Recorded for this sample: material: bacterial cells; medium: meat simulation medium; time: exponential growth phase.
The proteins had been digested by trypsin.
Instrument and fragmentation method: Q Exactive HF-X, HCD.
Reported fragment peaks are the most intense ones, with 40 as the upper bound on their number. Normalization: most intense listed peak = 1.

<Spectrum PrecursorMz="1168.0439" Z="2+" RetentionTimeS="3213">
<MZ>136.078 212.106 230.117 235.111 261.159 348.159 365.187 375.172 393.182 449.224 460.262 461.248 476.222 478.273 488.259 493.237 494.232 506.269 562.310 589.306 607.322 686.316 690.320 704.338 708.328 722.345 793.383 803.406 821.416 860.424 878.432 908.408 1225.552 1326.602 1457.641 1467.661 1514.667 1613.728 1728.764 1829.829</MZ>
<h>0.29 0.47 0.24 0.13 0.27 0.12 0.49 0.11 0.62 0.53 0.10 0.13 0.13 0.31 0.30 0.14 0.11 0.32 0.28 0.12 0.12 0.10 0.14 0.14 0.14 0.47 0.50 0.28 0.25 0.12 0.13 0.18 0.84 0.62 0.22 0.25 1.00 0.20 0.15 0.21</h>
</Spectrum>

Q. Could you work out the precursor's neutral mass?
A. Neutral mass = 2 × (m/z − 1.00728) = 2334.073 Da.

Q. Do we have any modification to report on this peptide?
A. Yes. On the peptide: carbamidomethylation on C17.

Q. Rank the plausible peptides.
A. GTAYITDVGMTGPYDAC(cam)LGMNK, 0.99

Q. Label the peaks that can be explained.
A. 1514.667 y14+, 1225.552 y11+, 393.182 b4+, 1326.602 y12+, 449.224 y4+, 793.383 y7+, 365.187 a4+, 212.106 b3-H2O+, 722.345 b7+, 506.269 b5+, 478.273 a5+, 488.259 b5-H2O+, 136.078 imm. Y, 562.310 y5+, 803.406 b8-H2O+, 261.159 y2+, 821.416 b8+, 230.117 b3+, 1457.641 y13+, 1829.829 y17+, 1613.728 b16+, 908.408 y8+, 1728.764 y16+, 704.338 b7-H2O+, 493.237 internal YITD, 878.432 b9+, 235.111 internal AY, 589.306 b6-H2O+, 860.424 b9-H2O+, 607.322 b6+, 375.172 b4-H2O+

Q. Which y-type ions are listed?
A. y2, y4, y5, y7, y8, y11, y12, y13, y14, y16 and y17.

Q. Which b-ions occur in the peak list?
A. b3, b4, b5, b6, b7, b8, b9 and b16.

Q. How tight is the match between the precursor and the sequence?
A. The m/z should be 1168.0238 in theory, so the error is +17.2 ppm.